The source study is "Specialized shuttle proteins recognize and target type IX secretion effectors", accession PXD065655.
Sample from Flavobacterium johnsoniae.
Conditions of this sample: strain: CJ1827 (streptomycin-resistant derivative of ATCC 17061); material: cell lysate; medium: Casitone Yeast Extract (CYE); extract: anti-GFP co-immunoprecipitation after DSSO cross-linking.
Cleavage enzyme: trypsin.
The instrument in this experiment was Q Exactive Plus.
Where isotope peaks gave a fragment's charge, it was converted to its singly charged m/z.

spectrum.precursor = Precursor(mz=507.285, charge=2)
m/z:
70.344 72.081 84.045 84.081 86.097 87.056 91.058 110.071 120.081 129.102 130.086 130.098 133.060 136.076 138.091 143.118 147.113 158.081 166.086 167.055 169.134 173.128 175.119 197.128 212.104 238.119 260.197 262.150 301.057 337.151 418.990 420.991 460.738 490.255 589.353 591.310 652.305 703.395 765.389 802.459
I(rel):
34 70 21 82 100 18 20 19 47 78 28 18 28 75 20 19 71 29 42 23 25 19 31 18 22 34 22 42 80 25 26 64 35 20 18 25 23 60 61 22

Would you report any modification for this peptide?
None to report.

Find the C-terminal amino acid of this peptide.
Lysine, i.e. K.

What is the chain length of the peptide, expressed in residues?
Number of residues: 9.

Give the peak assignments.
147.113 -> y1 +K; 260.197 -> y2 +I; 589.353 -> y5 +TVE; 703.395 -> y6 +N; 802.459 -> y7 +V; 212.104 -> b2 +NP; 129.102 -> y1-H2O; 130.086 -> y1-NH3; 87.056 -> a1; 72.081 -> V immonium; 84.045 -> E-H2O immonium; 84.081 -> K-NH3 immonium; 86.097 -> L/I immonium

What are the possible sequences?
1. NPVNTVEIK	99%